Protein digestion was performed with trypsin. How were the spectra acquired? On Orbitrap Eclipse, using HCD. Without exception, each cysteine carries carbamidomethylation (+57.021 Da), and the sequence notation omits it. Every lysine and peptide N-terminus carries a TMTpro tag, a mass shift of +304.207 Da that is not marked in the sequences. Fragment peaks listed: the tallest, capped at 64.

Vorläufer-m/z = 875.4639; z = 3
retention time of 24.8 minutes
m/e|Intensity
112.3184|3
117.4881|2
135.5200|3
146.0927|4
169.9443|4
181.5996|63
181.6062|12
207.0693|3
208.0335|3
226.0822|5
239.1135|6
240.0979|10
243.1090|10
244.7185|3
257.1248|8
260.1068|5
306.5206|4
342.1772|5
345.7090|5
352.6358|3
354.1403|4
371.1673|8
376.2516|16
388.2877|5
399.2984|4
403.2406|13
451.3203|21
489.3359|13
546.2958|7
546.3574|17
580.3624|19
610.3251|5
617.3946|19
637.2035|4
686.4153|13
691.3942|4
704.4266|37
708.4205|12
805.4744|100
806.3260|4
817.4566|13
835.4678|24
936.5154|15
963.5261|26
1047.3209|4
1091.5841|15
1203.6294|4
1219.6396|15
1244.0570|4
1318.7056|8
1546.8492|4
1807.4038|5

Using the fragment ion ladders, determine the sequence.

The precursor at m/z 875.4639, charge 3+, has a neutral mass of 2623.370 Da.

Here is the y series, read from the C-terminus and starting from water plus a proton (19.018):
y1 451.3203: +432.3025 = K(+304.21)
y2 580.3624: +129.0421 = E
y3 708.4205: +128.0581 = Q
y4 805.4744: +97.0539 = P
y5 936.5154: +131.0410 = M
Final y -> MH+: 1687.86 = a gap (residues unknown)

b ladder, starting at 1.007 for a proton, read from the N-terminus:
b1 376.2516: +375.2443 = A with the terminal +304.21
b2 489.3359: +113.0843 = L/I
b3 546.3574: +57.0215 = G
b4 617.3946: +71.0372 = A
b5 704.4266: +87.0320 = S
b6 835.4678: +131.0412 = M
b7 963.5261: +128.0583 = Q
b8 1091.5841: +128.0580 = Q
b9 1219.6396: +128.0555 = Q
b10 1318.7056: +99.0660 = V

From b 1318.7056, y 936.5154 and the neutral mass: 370.16 = a gap (residues unknown)

That gives ALGASMQQQV<370.16>MPQEK; these steps do not settle the rest. Each L may be isoleucine.

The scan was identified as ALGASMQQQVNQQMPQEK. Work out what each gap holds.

The gap of 370.16 is NQQ, calculated 370.160.
Peptide mass: 2623.371 Da (calculated).

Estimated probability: 99%
Interpreted peaks: y4 at 805.4744; b5 at 704.4266; b7 at 963.5261; b6 at 835.4678; y1 at 451.3203; y2 at 580.3624; b4 at 617.3946; b3 at 546.3574; b1 at 376.2516; b9 at 1219.6396; y5 at 936.5154; b8 at 1091.5841; y4++ at 403.2406; b2 at 489.3359; b6-H2O at 817.4566; b5-H2O at 686.4153; y3 at 708.4205; int. NQ at 243.1090; int. QQ at 257.1248; b10 at 1318.7056; int. NQQ at 371.1673; y3-H2O++ at 345.7090; int. MQ at 260.1068; int. QVN at 342.1772; y3-NH3 at 691.3942